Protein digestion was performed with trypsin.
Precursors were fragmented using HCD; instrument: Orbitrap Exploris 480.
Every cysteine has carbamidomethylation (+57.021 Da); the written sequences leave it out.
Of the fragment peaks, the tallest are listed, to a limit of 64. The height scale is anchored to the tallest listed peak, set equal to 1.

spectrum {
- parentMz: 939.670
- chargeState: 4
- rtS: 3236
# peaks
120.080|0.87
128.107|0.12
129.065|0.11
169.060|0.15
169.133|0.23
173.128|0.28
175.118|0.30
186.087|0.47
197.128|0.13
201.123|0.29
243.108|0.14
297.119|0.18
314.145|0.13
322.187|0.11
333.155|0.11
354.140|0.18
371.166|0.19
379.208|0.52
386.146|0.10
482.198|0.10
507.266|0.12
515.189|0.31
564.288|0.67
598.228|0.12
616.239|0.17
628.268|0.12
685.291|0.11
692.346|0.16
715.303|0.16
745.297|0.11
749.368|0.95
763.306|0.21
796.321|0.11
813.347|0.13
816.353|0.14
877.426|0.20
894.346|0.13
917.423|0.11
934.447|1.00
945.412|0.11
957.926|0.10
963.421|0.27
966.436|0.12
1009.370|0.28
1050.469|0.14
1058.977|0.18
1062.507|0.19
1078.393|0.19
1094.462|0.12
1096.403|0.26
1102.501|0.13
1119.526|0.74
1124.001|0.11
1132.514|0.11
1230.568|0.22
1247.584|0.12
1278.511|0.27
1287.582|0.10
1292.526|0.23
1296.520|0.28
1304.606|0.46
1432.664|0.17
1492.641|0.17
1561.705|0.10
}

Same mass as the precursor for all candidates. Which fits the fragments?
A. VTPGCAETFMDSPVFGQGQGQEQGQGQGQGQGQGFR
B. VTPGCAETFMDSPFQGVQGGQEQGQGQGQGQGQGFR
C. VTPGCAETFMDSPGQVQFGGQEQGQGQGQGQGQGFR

VTPGCAETFMDSPVFGQGQGQEQGQGQGQGQGQGFR, candidate A. Totals of matched b and y ions: 26 for A, 23 for B and 22 for C.

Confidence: 99%
Assigned peaks: y1 175.118 | y2 322.187 | y3 379.208 | y4 507.266 | y5 564.288 | y6 692.346 | y7 749.368 | y8 877.426 | y9 934.447 | y10 1062.507 | y11 1119.526 | y12 1247.584 | y13 1304.606 | y14 1432.664 | y15 1561.705 | y19++ 966.436 | y21++ 1058.977 | y22++ 1132.514 | y24++ 1230.568 | b2 201.123 | b7 715.303 | b8 816.353 | b9 963.421 | b10 1094.462 | b12 1296.520 | b14 1492.641 | y9-NH3 917.423 | y11-NH3 1102.501 | y13-NH3 1287.582 | y19-NH3++ 957.926 | y21-NH3++ 1050.469 | y22-NH3++ 1124.001 | b9-H2O 945.412 | b12-H2O 1278.511 | a2 173.128 | int. PV-CO 169.133 | int. GQ 186.087 | int. PV 197.128 | int. GQG 243.108 | int. QGQ 314.145 | int. FGQ 333.155 | int. GQGQ 371.166 | int. PGCA 386.146 | int. PGCAE 515.189 | int. PGCAET 616.239 | F immonium 120.080